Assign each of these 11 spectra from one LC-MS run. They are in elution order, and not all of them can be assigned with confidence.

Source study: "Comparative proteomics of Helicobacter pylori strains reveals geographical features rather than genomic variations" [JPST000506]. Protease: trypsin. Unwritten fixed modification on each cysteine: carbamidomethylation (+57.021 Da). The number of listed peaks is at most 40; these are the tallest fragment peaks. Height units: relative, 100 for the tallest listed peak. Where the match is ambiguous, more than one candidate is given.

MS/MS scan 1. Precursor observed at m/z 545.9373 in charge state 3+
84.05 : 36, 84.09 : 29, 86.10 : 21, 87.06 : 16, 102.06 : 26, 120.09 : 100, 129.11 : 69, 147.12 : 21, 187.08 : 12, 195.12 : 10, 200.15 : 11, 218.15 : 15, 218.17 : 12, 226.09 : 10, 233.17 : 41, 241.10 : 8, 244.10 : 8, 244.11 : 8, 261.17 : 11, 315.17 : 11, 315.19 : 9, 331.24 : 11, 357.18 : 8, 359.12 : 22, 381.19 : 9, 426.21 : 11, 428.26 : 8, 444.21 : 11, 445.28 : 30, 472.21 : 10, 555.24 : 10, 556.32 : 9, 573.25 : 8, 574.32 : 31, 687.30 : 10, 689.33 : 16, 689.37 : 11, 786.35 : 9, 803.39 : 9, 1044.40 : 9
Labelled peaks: y2 (218.15); a2 (233.17); y3 (331.24); b4-18 (428.26); y4 (445.28); y5-18 (556.32); y5 (574.32); y6 (689.33); y7 (803.39)
Putative peptide: FLKGEEENDENLAK
How sure: 0.90
Could also be: none close
Calculated monoisotopic mass: 1634.7788 Da
Bond coverage: 6 of 13
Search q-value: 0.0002

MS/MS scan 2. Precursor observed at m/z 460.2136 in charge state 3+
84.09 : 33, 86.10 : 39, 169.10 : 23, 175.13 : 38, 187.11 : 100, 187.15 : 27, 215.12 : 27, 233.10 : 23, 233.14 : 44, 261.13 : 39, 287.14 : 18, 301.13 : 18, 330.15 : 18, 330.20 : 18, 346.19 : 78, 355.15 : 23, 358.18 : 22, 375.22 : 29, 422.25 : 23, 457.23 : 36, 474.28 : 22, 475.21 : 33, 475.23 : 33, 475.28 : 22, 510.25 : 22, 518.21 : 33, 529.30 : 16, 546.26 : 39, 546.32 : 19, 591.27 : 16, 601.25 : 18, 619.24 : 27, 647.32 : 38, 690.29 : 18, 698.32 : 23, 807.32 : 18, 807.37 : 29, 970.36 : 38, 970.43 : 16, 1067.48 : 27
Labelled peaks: a2 (187.11); y3 (346.19); y4-18 (457.23); y4 (475.23); y5 (546.26); y6 (647.32); y8 (970.43); y9 (1067.48)
Putative peptide: DVPPYCTAEGNR
How sure: 0.90
Could also be: none close
Calculated monoisotopic mass: 1377.5983 Da
Bond coverage: 6 of 11
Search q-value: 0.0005

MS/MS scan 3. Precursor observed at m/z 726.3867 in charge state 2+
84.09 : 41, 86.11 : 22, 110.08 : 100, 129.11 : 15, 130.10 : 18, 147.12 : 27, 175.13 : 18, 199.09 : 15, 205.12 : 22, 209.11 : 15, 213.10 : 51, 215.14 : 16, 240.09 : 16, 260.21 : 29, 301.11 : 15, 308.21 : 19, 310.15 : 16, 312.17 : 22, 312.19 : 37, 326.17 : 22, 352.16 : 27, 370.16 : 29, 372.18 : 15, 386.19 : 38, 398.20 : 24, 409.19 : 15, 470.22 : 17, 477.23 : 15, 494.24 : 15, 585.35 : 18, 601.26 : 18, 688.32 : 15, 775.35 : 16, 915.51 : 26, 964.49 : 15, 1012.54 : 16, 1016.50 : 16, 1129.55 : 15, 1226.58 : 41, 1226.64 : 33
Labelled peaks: y3-18 (409.19); y5 (688.32); y6 (775.35); y8 (1016.50); y10 (1226.64)
Putative peptide: KPPLIQSFNDHR
How sure: 0.90
Could also be: none close
Calculated monoisotopic mass: 1450.7681 Da
Bond coverage: 4 of 11
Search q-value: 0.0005

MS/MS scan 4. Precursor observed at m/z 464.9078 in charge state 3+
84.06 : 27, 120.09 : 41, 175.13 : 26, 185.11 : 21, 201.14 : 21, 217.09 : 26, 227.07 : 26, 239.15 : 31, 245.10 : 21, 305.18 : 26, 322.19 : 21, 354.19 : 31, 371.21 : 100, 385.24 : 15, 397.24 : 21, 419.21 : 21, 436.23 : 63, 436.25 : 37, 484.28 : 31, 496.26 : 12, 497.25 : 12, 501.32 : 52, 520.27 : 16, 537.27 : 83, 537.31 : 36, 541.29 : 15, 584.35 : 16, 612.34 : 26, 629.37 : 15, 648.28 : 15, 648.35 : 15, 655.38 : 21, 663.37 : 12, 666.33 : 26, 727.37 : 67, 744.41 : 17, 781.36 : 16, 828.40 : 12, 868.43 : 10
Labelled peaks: b2-17 (239.15); y4-17 (419.21); y4 (436.23); b4 (484.28); y5 (537.27); a5 (584.35); b5 (612.34); y6 (666.33); b6 (727.37); y7 (781.36)
Putative peptide: VRDLQDETGGFR
How sure: 0.90
Could also be: none close
Calculated monoisotopic mass: 1391.6793 Da
Bond coverage: 5 of 11
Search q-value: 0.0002

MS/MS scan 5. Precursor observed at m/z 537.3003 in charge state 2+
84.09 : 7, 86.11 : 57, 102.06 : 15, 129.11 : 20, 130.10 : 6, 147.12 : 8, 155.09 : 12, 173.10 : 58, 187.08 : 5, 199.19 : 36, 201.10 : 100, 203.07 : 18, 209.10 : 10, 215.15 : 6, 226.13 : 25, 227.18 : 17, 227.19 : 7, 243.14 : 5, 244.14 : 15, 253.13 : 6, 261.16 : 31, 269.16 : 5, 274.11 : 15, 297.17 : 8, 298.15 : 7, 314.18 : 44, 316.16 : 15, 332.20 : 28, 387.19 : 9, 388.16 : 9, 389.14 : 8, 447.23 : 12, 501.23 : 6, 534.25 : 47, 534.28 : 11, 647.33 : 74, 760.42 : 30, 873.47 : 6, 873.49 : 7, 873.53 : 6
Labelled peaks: y2-18 (243.14); y5 (534.25); y6 (647.33); y7 (760.42); y8 (873.49)
Putative peptide: AELIISDANK
How sure: 0.90
Could also be: none close
Calculated monoisotopic mass: 1072.5764 Da
Bond coverage: 4 of 9
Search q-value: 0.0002

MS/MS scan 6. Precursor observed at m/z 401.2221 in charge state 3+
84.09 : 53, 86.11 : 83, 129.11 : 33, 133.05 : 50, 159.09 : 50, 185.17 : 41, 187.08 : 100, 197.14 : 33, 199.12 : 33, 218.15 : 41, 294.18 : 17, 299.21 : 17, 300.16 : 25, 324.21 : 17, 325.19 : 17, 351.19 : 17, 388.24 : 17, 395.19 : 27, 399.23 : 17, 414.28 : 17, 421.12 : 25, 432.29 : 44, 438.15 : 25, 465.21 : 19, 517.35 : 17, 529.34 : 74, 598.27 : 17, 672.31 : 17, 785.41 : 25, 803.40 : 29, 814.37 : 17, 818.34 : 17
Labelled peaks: b3 (300.16); b4 (399.23); y4-18 (414.28); y4 (432.29); y5 (529.34); y7-18 (785.41); y7 (803.40)
Putative peptide: GELVNCPTIAK
How sure: 0.90
Could also be: none close
Calculated monoisotopic mass: 1200.6173 Da
Bond coverage: 4 of 10
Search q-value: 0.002

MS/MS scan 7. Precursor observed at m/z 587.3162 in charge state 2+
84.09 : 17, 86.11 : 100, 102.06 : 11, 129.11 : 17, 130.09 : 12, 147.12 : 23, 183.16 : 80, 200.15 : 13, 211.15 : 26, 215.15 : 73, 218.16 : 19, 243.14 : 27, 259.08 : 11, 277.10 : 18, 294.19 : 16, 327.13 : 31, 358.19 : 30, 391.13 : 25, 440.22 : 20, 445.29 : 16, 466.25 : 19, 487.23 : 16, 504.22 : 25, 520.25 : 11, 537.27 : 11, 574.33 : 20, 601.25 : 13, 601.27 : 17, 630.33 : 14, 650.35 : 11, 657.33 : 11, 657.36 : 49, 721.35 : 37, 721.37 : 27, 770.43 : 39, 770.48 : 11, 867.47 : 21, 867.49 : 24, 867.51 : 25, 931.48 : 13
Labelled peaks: y8^2 (466.25); y5 (574.33); y6-64 (657.36); y6 (721.35); y8-64 (867.49); y8 (931.48)
Putative peptide: IEPIM(ox)ENLAK
How sure: 0.90
Could also be: none close
Calculated monoisotopic mass: 1172.6111 Da
Bond coverage: 3 of 9
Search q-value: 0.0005

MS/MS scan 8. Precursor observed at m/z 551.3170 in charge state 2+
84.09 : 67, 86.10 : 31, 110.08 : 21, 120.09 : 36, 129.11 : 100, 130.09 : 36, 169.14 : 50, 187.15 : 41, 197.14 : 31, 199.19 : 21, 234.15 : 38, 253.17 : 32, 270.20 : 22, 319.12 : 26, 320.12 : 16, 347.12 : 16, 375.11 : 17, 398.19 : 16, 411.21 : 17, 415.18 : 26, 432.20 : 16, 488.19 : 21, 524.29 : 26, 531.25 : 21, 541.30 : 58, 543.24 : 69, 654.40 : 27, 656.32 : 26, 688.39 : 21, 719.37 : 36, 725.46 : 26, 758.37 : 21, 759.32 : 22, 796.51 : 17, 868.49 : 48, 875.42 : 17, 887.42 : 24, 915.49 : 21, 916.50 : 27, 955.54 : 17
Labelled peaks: R immonium (129.11); y2 (234.15); b2-17 (253.17); b5-17 (524.29); b5 (541.30); b6 (654.40); b8 (868.49); b9 (955.54)
Putative peptide: IRVGDIVDSK
How sure: 0.90
Could also be: none close
Calculated monoisotopic mass: 1100.6190 Da
Bond coverage: 4 of 9
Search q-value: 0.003

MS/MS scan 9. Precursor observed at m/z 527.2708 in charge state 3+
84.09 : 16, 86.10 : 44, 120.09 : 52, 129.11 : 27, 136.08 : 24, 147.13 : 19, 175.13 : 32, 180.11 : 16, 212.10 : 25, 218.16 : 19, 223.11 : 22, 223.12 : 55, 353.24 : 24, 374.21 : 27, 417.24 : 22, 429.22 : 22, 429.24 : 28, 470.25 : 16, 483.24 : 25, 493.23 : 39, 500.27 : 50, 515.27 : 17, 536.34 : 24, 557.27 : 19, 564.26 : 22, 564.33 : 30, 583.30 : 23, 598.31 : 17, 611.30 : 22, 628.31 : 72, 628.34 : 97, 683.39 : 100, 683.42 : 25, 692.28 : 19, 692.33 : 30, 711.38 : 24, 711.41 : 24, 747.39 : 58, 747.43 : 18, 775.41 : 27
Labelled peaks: y4-64 (429.22); y4 (493.23); b9-17^2 (500.27); y5 (564.26); b5-17 (611.30); b5 (628.31)
Putative peptide: LM(ox)RPNFIGAAGM(ox)NR
How sure: 0.60
Could also be: none close

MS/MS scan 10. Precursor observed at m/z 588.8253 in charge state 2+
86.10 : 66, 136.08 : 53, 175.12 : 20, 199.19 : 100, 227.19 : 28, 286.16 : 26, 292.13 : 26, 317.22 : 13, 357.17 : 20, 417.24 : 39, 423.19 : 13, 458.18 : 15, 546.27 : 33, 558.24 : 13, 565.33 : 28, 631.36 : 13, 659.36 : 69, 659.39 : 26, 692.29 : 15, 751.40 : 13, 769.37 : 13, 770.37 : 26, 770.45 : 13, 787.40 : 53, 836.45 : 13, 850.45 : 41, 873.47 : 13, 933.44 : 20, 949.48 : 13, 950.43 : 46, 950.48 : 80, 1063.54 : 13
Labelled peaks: y1 (175.12); y2-17 (286.16); y4 (546.27); y5 (659.36); y6-17 (770.37); y6 (787.40); y7-17 (933.44); y7 (950.48); y8 (1063.54)
Putative peptide: LIYQLENQR
How sure: 0.99
Could also be: none close
Calculated monoisotopic mass: 1175.6299 Da
Bond coverage: 6 of 8
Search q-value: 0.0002

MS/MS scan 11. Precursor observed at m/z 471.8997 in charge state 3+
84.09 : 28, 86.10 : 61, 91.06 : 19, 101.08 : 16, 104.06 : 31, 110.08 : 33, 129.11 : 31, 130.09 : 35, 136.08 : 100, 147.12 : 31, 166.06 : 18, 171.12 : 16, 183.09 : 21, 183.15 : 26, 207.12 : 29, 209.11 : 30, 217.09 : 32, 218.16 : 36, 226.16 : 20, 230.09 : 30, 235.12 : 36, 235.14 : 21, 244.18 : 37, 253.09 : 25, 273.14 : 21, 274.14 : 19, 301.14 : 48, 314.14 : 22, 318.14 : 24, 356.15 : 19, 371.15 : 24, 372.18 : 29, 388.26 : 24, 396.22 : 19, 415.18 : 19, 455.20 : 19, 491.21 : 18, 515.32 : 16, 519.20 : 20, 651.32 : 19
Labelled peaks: b4-64 (455.20); a4 (491.21); b4 (519.20)
Putative peptide: YM(ox)AHYNVMGLAK
How sure: 0.45
Could also be: YMAHYNVM(ox)GLAK, probability 0.15
Too few site-determining ions to place the modification firmly.